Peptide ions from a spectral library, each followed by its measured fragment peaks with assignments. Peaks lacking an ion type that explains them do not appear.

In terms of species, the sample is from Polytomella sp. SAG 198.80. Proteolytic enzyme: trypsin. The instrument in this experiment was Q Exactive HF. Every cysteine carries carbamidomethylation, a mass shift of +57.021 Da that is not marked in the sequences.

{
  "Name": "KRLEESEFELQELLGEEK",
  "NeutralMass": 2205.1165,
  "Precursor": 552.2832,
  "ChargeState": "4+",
  "mass_to_charge": [120.080, 129.102, 130.086, 147.112, 215.138, 243.132, 258.144, 276.157, 277.118, 405.195, 462.215, 510.263, 565.783, 574.781, 575.299, 688.385, 817.425, 872.443, 1019.525, 1148.550],
  "intensity": [39, 17, 7, 14, 10, 6, 12, 6, 8, 6, 45, 26, 19, 64, 100, 29, 63, 78, 41, 65],
  "annotation": ["imm F", "y1-H2O", "y1-NH3", "y1", "internal-LE-CO", "internal-LE", "y2-H2O", "y2", "internal-EF", "y3", "y4", "b8^2+", "b9-H2O^2+", "b9^2+", "y5", "y6", "y7", "b7", "b8", "b9"]
}
Chance of being right: 0.99

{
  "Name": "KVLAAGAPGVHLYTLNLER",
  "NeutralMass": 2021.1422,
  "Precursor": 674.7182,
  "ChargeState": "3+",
  "mass_to_charge": [175.118, 213.159, 501.298, 504.290, 531.289, 571.299, 579.811, 697.379, 706.382, 741.902, 745.409, 765.458, 770.408, 805.927, 841.441, 864.518, 897.983, 908.477, 947.514, 1021.567, 1158.619, 1411.762],
  "intensity": [5, 3, 4, 4, 4, 4, 11, 4, 62, 4, 20, 4, 13, 13, 10, 11, 13, 75, 47, 78, 67, 100],
  "annotation": ["y1", "internal-VL", "b11^2+", "internal-PGVHL", "y4", "y9-NH3^2+", "y9^2+", "y12-H2O^2+", "y12^2+", "y13^2+", "y6", "b9", "y14^2+", "y15^2+", "y16^2+", "b10", "y17^2+", "y7", "y18^2+", "y8", "y9", "y12"]
}
Chance of being right: 0.99